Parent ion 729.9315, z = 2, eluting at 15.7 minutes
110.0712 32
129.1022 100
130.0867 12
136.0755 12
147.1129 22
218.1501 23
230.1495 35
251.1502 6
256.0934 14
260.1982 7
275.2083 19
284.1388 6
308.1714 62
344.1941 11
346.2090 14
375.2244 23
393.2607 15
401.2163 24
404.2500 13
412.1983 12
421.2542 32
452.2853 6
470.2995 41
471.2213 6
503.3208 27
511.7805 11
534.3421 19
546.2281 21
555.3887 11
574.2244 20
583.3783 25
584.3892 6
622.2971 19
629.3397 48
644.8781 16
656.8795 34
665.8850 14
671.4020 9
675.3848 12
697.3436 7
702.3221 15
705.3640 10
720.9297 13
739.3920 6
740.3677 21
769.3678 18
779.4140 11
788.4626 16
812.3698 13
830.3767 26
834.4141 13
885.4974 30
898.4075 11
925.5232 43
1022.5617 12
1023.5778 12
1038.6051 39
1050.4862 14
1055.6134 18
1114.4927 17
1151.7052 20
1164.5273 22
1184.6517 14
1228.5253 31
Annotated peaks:
- y1, 147.1129
- y2, 275.2083
- y3, 404.2500
- y5, 675.3848
- y6, 788.4626
- y7, 925.5232
- y8, 1038.6051
- y9, 1151.7052
- y10++, 644.8781
- b3, 308.1714
- b4, 421.2542
- b5, 534.3421
- b6, 671.4020
- b9, 1055.6134
- b10, 1184.6517
- b11++, 656.8795
- y1-H2O, 129.1022
- y1-NH3, 130.0867
- a4, 393.2607
- precursor-H2O++, 720.9297
- Imm-H, 110.0712
Peptide: LGHLLHIRDEKK
Conf.: 0.99
Chemical formula: C65H111N21O17; Calculated monoisotopic mass: 1457.8467 Da; Matched intensity: 43%; Backbone bonds with an ion: 9 of 11; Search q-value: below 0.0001; Species: Homo sapiens
Looks chimeric with: GTDYHKQPWQAK/2 at m/z 729.86, with y2 218.1501, y3 346.2090, b5 574.2244, y5 629.3397, b6 702.3221, b7 830.3767, y7 885.4974

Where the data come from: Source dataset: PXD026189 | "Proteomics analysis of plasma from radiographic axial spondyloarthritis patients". Species of origin: Homo sapiens. The sample: material: depleted plasma; treatment: adalimumab; clinical group: axial spondyloarthritis, non-responder. Digestion: trypsin. Which instrument? Q Exactive HF.